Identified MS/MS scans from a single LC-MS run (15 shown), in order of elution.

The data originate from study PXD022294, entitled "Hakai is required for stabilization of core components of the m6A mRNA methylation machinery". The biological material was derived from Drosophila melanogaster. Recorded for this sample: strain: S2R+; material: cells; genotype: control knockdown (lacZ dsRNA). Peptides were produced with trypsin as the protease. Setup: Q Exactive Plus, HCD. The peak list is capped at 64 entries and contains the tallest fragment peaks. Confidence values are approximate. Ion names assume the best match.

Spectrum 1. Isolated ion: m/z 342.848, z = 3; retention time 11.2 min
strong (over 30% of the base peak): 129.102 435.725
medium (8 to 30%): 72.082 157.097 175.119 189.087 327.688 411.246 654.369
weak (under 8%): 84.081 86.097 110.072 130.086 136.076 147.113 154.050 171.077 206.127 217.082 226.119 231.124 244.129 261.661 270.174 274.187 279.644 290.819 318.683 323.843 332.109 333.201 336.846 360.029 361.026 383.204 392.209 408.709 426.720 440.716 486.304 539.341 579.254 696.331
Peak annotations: [(72.082, "Imm-V"), (84.081, "Imm-K-NH3"), (110.072, "Imm-H"), (129.102, "a(2)+"), (157.097, "b(2)+"), (175.119, "y(1)+"), (189.087, "internal SE-CO"), (206.127, "y(3)++"), (217.082, "internal SE"), (226.119, "b(3)-H2O+"), (244.129, "b(3)+"), (261.661, "y(4)-NH3++"), (270.174, "y(4)++"), (274.187, "y(2)+"), (290.819, "y(7)+++"), (318.683, "y(5)-H2O++"), (323.843, "y(8)+++"), (327.688, "y(5)++"), (332.109, "internal SED"), (336.846, "prec-H2O+++"), (383.204, "y(6)-H2O++"), (392.209, "y(6)++"), (411.246, "y(3)+"), (435.725, "y(7)++"), (539.341, "y(4)+"), (654.369, "y(5)+")]
Proposed sequence: GVSEDKHVR
Conf.: 0.99
Matched intensity: 91% | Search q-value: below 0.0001 | Observed mass: 1025.522 Da

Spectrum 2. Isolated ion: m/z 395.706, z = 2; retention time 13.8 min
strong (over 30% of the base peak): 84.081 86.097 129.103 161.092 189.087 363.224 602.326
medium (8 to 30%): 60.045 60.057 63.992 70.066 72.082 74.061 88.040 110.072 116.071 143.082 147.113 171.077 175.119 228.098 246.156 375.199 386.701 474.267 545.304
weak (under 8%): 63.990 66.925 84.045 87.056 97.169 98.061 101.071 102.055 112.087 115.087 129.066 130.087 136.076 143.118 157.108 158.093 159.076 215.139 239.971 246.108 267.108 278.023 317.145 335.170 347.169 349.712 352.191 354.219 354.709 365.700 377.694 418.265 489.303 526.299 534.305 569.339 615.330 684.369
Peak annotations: [(60.045, "a(1)+"), (72.082, "Imm-V"), (74.061, "Imm-T"), (84.045, "Imm-E-H2O"), (102.055, "Imm-E"), (112.087, "Imm-R-NH3"), (157.108, "y(1)-H2O+"), (158.093, "y(1)-NH3+"), (161.092, "a(2)+"), (171.077, "b(2)-H2O+"), (175.119, "y(1)+"), (189.087, "b(2)+"), (228.098, "b(3)-H2O+"), (246.108, "b(3)+"), (246.156, "y(2)+"), (317.145, "b(4)+"), (352.191, "y(7)++"), (375.199, "y(3)+"), (386.701, "prec-H2O++"), (474.267, "y(4)+"), (545.304, "y(5)+"), (602.326, "y(6)+")]
Proposed sequence: STGAVEAR
Conf.: 0.99
Matched intensity: 38% | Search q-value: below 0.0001 | Observed mass: 789.397 Da

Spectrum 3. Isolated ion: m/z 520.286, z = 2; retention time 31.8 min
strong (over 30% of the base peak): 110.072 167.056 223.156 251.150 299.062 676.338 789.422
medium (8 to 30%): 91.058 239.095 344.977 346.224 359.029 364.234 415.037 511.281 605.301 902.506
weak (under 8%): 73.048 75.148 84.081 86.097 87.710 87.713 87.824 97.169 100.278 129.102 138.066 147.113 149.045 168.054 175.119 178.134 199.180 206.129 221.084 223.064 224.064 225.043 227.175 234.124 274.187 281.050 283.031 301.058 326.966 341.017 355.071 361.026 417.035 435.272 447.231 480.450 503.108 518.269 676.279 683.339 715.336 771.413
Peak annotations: [(86.097, "Imm-L/I"), (110.072, "Imm-H"), (175.119, "y(1)+"), (199.180, "internal LL-CO"), (223.156, "a(2)+"), (227.175, "internal LL"), (251.150, "b(2)+"), (346.224, "b(3)-H2O+"), (364.234, "b(3)+"), (435.272, "b(4)+"), (447.231, "y(4)+"), (511.281, "prec-H2O++"), (518.269, "y(5)+"), (605.301, "y(6)+"), (676.338, "y(7)+"), (771.413, "y(8)-H2O+"), (789.422, "y(8)+"), (902.506, "y(9)+")]
Proposed sequence: HLLASASNAR
Conf.: 0.99
Matched intensity: 57% | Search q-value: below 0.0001 | Observed mass: 1038.557 Da

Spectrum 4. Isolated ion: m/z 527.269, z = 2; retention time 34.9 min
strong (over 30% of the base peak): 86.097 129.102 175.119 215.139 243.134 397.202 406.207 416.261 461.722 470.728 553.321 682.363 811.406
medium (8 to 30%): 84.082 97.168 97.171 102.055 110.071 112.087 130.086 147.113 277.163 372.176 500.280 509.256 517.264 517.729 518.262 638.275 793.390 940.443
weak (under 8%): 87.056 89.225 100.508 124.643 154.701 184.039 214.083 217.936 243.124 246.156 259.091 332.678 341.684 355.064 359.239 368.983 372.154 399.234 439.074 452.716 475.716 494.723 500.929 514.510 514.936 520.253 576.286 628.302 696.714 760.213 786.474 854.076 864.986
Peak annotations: [(86.097, "Imm-L/I"), (102.055, "Imm-E"), (110.071, "Imm-H"), (112.087, "Imm-R-NH3"), (175.119, "y(1)+"), (215.139, "a(2)+"), (243.134, "b(2)+"), (246.156, "y(2)+"), (259.091, "internal EE"), (277.163, "y(5)++"), (332.678, "y(6)-H2O++"), (341.684, "y(6)++"), (359.239, "y(3)+"), (372.176, "b(3)+"), (397.202, "y(7)-H2O++"), (399.234, "y(4)-NH3+"), (406.207, "y(7)++"), (416.261, "y(4)+"), (461.722, "y(8)-H2O++"), (470.728, "y(8)++"), (518.262, "prec-H2O++"), (553.321, "y(5)+"), (638.275, "b(5)+"), (682.363, "y(6)+"), (793.390, "y(7)-H2O+"), (811.406, "y(7)+"), (940.443, "y(8)+")]
Proposed sequence: LEEEHGLAR
Conf.: 0.99
Matched intensity: 72% | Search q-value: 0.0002 | Observed mass: 1052.523 Da

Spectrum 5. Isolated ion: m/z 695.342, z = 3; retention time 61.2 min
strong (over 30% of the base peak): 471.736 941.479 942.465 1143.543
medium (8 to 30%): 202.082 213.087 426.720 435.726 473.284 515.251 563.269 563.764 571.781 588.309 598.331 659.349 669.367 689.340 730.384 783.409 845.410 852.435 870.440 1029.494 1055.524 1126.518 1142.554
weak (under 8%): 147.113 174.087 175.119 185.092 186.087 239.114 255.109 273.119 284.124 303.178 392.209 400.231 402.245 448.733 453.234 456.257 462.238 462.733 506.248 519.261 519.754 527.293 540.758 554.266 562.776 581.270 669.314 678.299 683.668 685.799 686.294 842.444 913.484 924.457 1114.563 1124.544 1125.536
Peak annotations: [(174.087, "internal NS-CO"), (175.119, "y(1)+"), (185.092, "internal SP"), (186.087, "internal AN"), (202.082, "internal NS"), (213.087, "internal PD"), (255.109, "internal ANS-H2O"), (273.119, "internal ANS"), (284.124, "internal PDA"), (303.178, "y(2)+"), (392.209, "b(8)++"), (402.245, "y(3)+"), (426.720, "b(9)-H2O++"), (435.726, "b(9)++"), (456.257, "b(4)+"), (462.238, "b(10)-H2O++"), (462.733, "b(10)-NH3++"), (471.736, "y(9)++"), (473.284, "y(4)+"), (506.248, "y(10)-H2O++"), (515.251, "y(10)++"), (519.261, "b(11)-H2O++"), (519.754, "b(11)-NH3++"), (527.293, "b(5)+"), (562.776, "b(12)-H2O++"), (563.269, "b(12)-NH3++"), (563.764, "y(11)-NH3++"), (571.781, "b(12)++"), (588.309, "y(5)+"), (598.331, "b(6)+"), (659.349, "y(6)+"), (669.367, "b(7)+"), (689.340, "prec-H2O+++"), (730.384, "y(7)+"), (783.409, "b(8)+"), (842.444, "a(9)+"), (845.410, "y(8)+"), (852.435, "b(9)-H2O+"), (870.440, "b(9)+"), (913.484, "a(10)+"), (924.457, "b(10)-NH3+"), (941.479, "b(10)+"), (942.465, "y(9)+"), (1029.494, "y(10)+"), (1055.524, "b(11)+"), (1114.563, "a(12)+"), (1124.544, "b(12)-H2O+"), (1125.536, "b(12)-NH3+"), (1126.518, "y(11)-NH3+"), (1142.554, "b(12)+"), (1143.543, "y(11)+")]
Proposed sequence: ARVEAAANSANSPDAADAVQR
Conf.: 0.99
Matched intensity: 93% | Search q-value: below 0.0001 | Observed mass: 2083.004 Da

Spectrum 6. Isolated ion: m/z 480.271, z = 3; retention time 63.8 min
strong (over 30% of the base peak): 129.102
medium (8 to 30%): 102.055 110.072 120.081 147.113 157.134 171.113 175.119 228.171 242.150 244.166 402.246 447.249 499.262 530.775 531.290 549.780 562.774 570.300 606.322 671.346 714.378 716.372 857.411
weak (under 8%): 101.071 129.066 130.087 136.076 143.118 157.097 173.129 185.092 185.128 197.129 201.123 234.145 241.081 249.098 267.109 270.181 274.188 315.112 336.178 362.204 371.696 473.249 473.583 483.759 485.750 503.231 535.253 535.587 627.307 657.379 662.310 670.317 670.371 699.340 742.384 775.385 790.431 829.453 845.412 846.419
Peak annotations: [(101.071, "Imm-Q"), (110.072, "Imm-H"), (129.102, "y(1)-H2O+"), (130.087, "y(1)-NH3+"), (147.113, "y(1)+"), (228.171, "b(2)+"), (234.145, "y(2)+"), (242.150, "internal LGA"), (336.178, "y(6)++"), (362.204, "y(3)+"), (371.696, "y(7)++"), (447.249, "y(13)+++"), (485.750, "y(9)++"), (499.262, "y(4)+"), (549.780, "y(11)++"), (570.300, "y(5)+"), (606.322, "y(12)++"), (670.371, "y(13)++"), (671.346, "y(6)+"), (742.384, "y(7)+"), (857.411, "y(8)+")]
Proposed sequence: VKLGALDATAHQSK
Conf.: 0.99
Matched intensity: 47% | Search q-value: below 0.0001 | Observed mass: 1437.791 Da

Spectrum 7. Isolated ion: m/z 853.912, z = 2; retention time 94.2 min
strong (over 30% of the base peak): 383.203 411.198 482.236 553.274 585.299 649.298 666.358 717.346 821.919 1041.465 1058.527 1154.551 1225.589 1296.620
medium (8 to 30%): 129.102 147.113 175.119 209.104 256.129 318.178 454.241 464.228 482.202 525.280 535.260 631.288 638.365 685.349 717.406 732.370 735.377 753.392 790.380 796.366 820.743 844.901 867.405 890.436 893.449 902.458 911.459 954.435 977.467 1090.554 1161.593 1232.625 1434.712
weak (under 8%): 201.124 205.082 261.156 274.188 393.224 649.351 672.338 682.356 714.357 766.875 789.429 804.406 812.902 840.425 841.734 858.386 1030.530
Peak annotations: [(129.102, "y(1)-H2O+"), (147.113, "y(1)+"), (201.124, "internal LS"), (209.104, "internal HA"), (256.129, "b(3)-H2O+"), (261.156, "y(2)+"), (318.178, "y(3)+"), (383.203, "a(4)+"), (393.224, "internal HAAL"), (411.198, "b(4)+"), (454.241, "a(5)+"), (464.228, "b(5)-H2O+"), (482.236, "b(5)+"), (525.280, "a(6)+"), (535.260, "b(6)-H2O+"), (553.274, "b(6)+"), (585.299, "y(6)-CH4SO+"), (631.288, "y(6)-H2O+"), (638.365, "a(7)+"), (649.298, "y(6)+"), (666.358, "b(7)+"), (685.349, "y(14)-CH4SO++"), (717.346, "y(14)++"), (732.370, "y(7)-CH4SO+"), (735.377, "b(8)-H2O+"), (753.392, "b(8)+"), (766.875, "y(15)++"), (796.366, "y(7)+"), (821.919, "prec-CH4SO++"), (840.425, "b(9)+"), (844.901, "prec-H2O++"), (867.405, "y(8)+"), (890.436, "y(9)-CH4SO+"), (893.449, "b(10)-H2O+"), (911.459, "b(10)+"), (954.435, "y(9)+"), (977.467, "y(10)-CH4SO+"), (1030.530, "a(11)+"), (1041.465, "y(10)+"), (1058.527, "b(11)+"), (1090.554, "y(11)-CH4SO+"), (1154.551, "y(11)+"), (1161.593, "y(12)-CH4SO+"), (1225.589, "y(12)+"), (1232.625, "y(13)-CH4SO+"), (1296.620, "y(13)+")]
Proposed sequence: SSVHAALSSAFPSM(+15.99)GNK
Conf.: 0.99
Matched intensity: 90% | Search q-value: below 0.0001 | Observed mass: 1705.809 Da

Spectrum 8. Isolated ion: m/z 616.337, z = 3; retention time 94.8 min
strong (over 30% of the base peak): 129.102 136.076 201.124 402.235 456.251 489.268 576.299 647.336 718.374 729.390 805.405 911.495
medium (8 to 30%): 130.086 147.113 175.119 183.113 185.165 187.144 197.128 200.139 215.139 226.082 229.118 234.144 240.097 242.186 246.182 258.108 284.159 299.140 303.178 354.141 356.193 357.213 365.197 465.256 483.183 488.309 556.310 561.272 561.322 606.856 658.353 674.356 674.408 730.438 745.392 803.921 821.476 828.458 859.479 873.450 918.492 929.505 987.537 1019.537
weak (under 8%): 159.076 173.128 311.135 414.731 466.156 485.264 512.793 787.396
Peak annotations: [(129.102, "y(1)-H2O+"), (130.086, "y(1)-NH3+"), (147.113, "y(1)+"), (159.076, "internal SA"), (173.128, "internal LS-CO"), (183.113, "internal LS-H2O"), (187.144, "internal TL-CO"), (197.128, "internal TL-H2O"), (201.124, "internal LS"), (215.139, "internal TL"), (234.144, "y(2)+"), (356.193, "b(8)-H2O++"), (365.197, "b(8)++"), (402.235, "y(4)+"), (414.731, "b(9)++"), (456.251, "b(10)-H2O++"), (465.256, "b(10)++"), (489.268, "y(5)+"), (512.793, "b(11)-H2O++"), (556.310, "b(12)-H2O++"), (576.299, "y(6)+"), (647.336, "y(7)+"), (658.353, "b(7)+"), (718.374, "y(8)+"), (729.390, "b(8)+"), (787.396, "y(9)-H2O+"), (805.405, "y(9)+"), (828.458, "b(9)+"), (911.495, "b(10)-H2O+"), (918.492, "y(10)+"), (929.505, "b(10)+"), (1019.537, "y(11)+")]
Proposed sequence: NKGGLSTAVTLSAASSPASK
Conf.: 0.99
Matched intensity: 65% | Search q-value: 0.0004 | Observed mass: 1845.989 Da
Further peaks fit a co-eluting peptide: DLEQALNASNR, charge 2, m/z 615.81; its peaks: y(1)+ 175.119, b(2)+ 229.118, y(5)+ 561.272, y(6)+ 674.356, y(7)+ 745.392, y(8)+ 873.450

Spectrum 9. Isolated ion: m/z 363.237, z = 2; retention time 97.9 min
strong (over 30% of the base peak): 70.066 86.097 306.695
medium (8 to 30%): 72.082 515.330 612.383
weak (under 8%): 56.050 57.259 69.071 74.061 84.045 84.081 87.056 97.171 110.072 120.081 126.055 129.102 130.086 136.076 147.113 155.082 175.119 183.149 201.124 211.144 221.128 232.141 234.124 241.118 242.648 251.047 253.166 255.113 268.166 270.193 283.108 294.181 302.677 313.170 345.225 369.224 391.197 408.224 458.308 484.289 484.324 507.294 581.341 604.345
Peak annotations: [(70.066, "Imm-P"), (86.097, "Imm-L/I"), (155.082, "internal PG"), (175.119, "y(1)+"), (183.149, "a(2)+"), (211.144, "b(2)+"), (232.141, "y(2)+"), (268.166, "b(3)+"), (306.695, "y(6)++"), (345.225, "y(3)+"), (458.308, "y(4)+"), (515.330, "y(5)+"), (612.383, "y(6)+")]
Proposed sequence: IPGILGR
Conf.: 0.99
Matched intensity: 72% | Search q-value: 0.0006 | Observed mass: 724.459 Da

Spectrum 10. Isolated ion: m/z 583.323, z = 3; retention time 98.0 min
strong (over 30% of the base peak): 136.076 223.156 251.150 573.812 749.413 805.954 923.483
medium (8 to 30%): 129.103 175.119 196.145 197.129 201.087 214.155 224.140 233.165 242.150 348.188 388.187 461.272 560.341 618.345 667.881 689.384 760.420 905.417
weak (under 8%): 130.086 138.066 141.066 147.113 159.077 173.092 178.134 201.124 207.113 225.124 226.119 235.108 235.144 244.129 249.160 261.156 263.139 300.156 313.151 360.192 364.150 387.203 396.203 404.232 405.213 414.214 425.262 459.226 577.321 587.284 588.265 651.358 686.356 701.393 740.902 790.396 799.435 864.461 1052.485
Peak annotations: [(136.076, "Imm-Y"), (175.119, "y(1)+"), (201.124, "internal SL"), (223.156, "a(2)+"), (235.144, "internal YV-CO"), (251.150, "b(2)+"), (263.139, "internal YV"), (396.203, "b(3)-H2O+"), (404.232, "y(6)++"), (414.214, "b(3)+"), (425.262, "y(3)+"), (577.321, "prec-H2O+++"), (618.345, "y(10)++"), (651.358, "y(5)+"), (667.881, "y(11)++"), (740.902, "y(12)-NH3++"), (749.413, "y(12)++"), (805.954, "y(13)++")]
Proposed sequence: HLYVVSLERPEHIR
Conf.: 0.99
Matched intensity: 43% | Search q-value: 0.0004 | Observed mass: 1746.947 Da

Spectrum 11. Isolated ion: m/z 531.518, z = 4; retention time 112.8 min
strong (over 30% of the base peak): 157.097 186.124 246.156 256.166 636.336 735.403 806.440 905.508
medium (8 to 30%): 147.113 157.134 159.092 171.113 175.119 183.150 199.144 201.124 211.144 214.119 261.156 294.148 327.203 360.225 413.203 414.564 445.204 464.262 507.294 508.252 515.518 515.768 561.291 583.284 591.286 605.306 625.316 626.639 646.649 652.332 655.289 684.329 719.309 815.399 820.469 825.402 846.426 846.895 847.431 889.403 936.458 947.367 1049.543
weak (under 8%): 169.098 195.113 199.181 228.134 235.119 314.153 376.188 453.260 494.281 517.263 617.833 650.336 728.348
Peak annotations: [(169.098, "b(2)-NH3+"), (175.119, "y(1)+"), (186.124, "b(2)+"), (246.156, "y(2)+"), (413.203, "y(7)-CH4SO++"), (445.204, "y(7)++"), (508.252, "y(4)+"), (515.518, "prec-CH4SO++++"), (515.768, "prec-CH4SO++++ iso1"), (517.263, "y(16)++++"), (561.291, "b(9)++"), (591.286, "y(5)-CH4SO+"), (617.833, "b(10)++"), (626.639, "b(15)+++"), (646.649, "y(15)+++"), (655.289, "y(5)+"), (728.348, "y(6)-CH4SO+"), (825.402, "y(7)-CH4SO+"), (889.403, "y(7)+")]
Proposed sequence: GKNYRPLYEIPHM(+15.99)FDAR
Conf.: 0.90
Matched intensity: 27% | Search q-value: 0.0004 | Observed mass: 2122.043 Da
Further peaks fit a co-eluting peptide: GVVAVEFVNK, charge 2, m/z 531.30; its peaks: y(1)+ 147.113, b(2)+ 157.097, b(3)+ 256.166, y(2)+ 261.156, b(4)+ 327.203, y(3)+ 360.225, y(4)+ 507.294, y(5)+ 636.336, y(6)+ 735.403, y(7)+ 806.440, y(8)+ 905.508

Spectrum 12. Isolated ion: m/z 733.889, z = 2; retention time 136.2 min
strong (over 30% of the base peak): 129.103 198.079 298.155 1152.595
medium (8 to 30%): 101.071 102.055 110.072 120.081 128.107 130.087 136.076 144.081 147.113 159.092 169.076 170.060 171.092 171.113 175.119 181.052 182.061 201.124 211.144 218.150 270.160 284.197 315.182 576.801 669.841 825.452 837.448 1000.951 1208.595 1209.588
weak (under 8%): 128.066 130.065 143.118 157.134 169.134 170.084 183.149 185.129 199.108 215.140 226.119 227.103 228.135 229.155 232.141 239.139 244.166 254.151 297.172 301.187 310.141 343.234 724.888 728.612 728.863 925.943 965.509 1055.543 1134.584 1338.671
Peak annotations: [(102.055, "Imm-E"), (120.081, "Imm-F"), (129.103, "y(1)-H2O+"), (130.087, "y(1)-NH3+"), (136.076, "Imm-Y"), (147.113, "y(1)+"), (159.092, "Imm-W"), (201.124, "y(2)-NH3+"), (218.150, "y(2)+"), (297.172, "b(2)-H2O+"), (298.155, "b(2)-NH3+"), (315.182, "b(2)+"), (576.801, "y(10)++"), (669.841, "y(11)++"), (724.888, "prec-H2O++"), (825.452, "y(7)+"), (1055.543, "y(9)+"), (1134.584, "y(10)-H2O+"), (1152.595, "y(10)+"), (1338.671, "y(11)+")]
Proposed sequence: KWPTEPSYFLAK
Conf.: 0.99
Matched intensity: 52% | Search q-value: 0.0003 | Observed mass: 1465.763 Da

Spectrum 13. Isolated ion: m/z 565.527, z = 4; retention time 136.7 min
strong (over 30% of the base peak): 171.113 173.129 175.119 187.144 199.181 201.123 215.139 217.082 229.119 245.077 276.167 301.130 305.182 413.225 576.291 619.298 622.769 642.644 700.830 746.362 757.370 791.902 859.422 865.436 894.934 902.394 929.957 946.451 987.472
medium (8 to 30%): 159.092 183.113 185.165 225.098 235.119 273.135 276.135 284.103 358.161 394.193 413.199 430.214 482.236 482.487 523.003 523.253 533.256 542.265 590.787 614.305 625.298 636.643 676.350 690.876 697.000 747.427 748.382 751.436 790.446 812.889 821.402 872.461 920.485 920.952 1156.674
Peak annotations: [(159.092, "Imm-W"), (171.113, "b(2)+"), (175.119, "y(1)+"), (225.098, "internal HS"), (235.119, "internal PH"), (273.135, "internal YH-CO"), (276.135, "internal FQ"), (276.167, "y(2)+"), (301.130, "internal YH"), (394.193, "y(9)+++"), (413.199, "y(10)+++"), (413.225, "y(3)+"), (430.214, "y(6)++"), (482.236, "y(15)++++"), (482.487, "y(15)++++ iso1"), (523.003, "y(16)++++"), (523.253, "y(16)++++ iso1"), (533.256, "y(8)-H2O++"), (542.265, "y(8)++"), (576.291, "y(4)+"), (590.787, "y(9)++"), (619.298, "y(10)++"), (642.644, "y(15)+++"), (697.000, "y(16)+++"), (746.362, "b(6)+"), (757.370, "y(12)++"), (812.889, "y(13)-NH3++"), (821.402, "y(13)++"), (859.422, "y(6)+"), (894.934, "y(14)++"), (946.451, "y(7)+")]
Proposed sequence: GIYHFQLYGPHSPWYHTR
Conf.: 0.99
Matched intensity: 49% | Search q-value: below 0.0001 | Observed mass: 2258.079 Da

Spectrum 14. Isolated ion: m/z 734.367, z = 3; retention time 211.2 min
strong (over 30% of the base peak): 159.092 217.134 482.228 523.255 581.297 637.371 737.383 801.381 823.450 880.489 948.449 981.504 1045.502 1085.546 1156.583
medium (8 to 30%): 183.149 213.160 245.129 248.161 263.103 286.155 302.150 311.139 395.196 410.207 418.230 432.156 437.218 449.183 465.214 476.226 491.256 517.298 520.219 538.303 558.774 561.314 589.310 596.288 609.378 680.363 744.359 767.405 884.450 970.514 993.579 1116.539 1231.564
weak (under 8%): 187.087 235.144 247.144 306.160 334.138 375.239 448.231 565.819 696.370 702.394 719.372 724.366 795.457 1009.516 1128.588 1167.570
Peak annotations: [(159.092, "Imm-W"), (217.134, "internal PF-CO"), (245.129, "internal PF"), (247.144, "internal VF"), (248.161, "y(2)+"), (263.103, "internal FD"), (286.155, "internal VW"), (302.150, "internal PFG"), (311.139, "internal FY"), (334.138, "internal FDA"), (375.239, "b(3)+"), (395.196, "y(3)+"), (410.207, "internal VFY"), (418.230, "y(4)-CH4SO+"), (449.183, "internal WFD"), (465.214, "internal PFGY"), (482.228, "y(4)+"), (491.256, "y(9)-CH4SO++"), (517.298, "y(5)-CH4SO+"), (520.219, "internal WFDA"), (523.255, "y(9)++"), (538.303, "b(4)+"), (558.774, "y(10)++"), (581.297, "y(5)+"), (596.288, "internal FYVW"), (609.378, "a(5)+"), (637.371, "b(5)+"), (680.363, "y(6)-CH4SO+"), (737.383, "y(7)-CH4SO+"), (744.359, "y(6)+"), (795.457, "a(6)+"), (801.381, "y(7)+"), (823.450, "b(6)+"), (884.450, "y(8)-CH4SO+"), (948.449, "y(8)+"), (970.514, "b(7)+"), (981.504, "y(9)-CH4SO+"), (1045.502, "y(9)+"), (1085.546, "b(8)+"), (1116.539, "y(10)+"), (1128.588, "a(9)+"), (1156.583, "b(9)+"), (1167.570, "y(11)-CH4SO+"), (1231.564, "y(11)+")]
Proposed sequence: KVFYVWFDAPFGYVSM(+15.99)TK
Conf.: 0.99
Matched intensity: 85% | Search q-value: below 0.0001 | Observed mass: 2200.079 Da

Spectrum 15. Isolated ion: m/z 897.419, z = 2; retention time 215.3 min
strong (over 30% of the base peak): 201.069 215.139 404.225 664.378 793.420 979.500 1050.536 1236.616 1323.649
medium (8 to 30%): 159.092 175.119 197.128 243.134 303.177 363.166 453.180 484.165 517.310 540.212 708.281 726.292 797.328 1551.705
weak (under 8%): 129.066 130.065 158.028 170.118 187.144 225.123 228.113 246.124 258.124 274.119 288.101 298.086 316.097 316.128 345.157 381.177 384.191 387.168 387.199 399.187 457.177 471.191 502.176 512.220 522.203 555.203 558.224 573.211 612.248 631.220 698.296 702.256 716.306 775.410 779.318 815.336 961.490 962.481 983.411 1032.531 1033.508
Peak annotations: [(159.092, "Imm-W"), (175.119, "y(1)+"), (215.139, "a(2)+"), (225.123, "b(2)-H2O+"), (243.134, "b(2)+"), (246.124, "internal SW-CO"), (258.124, "internal WA"), (274.119, "internal SW"), (288.101, "internal C(+125.05)S-CO"), (298.086, "internal C(+125.05)S-H2O"), (303.177, "y(2)+"), (316.097, "internal C(+125.05)S"), (316.128, "internal WE"), (345.157, "internal SWA"), (387.168, "internal AWE"), (387.199, "y(3)-NH3+"), (404.225, "y(3)+"), (453.180, "b(3)-H2O+"), (471.191, "b(3)+"), (484.165, "internal C(+125.05)SW-H2O"), (502.176, "internal C(+125.05)SW"), (517.310, "y(4)+"), (540.212, "b(4)-H2O+"), (558.224, "b(4)+"), (573.211, "internal C(+125.05)SWA"), (664.378, "y(5)+"), (726.292, "b(5)-H2O+"), (775.410, "y(6)-H2O+"), (793.420, "y(6)+"), (797.328, "b(6)-H2O+"), (815.336, "b(6)+"), (961.490, "y(7)-H2O+"), (962.481, "y(7)-NH3+"), (979.500, "y(7)+"), (983.411, "b(7)-H2O+"), (1032.531, "y(8)-H2O+"), (1033.508, "y(8)-NH3+"), (1050.536, "y(8)+"), (1236.616, "y(9)+"), (1323.649, "y(10)+"), (1551.705, "y(11)+")]
Proposed sequence: EIC(+125.05)SWAWEFLTQR
Conf.: 0.99
Matched intensity: 84% | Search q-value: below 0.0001 | Observed mass: 1792.823 Da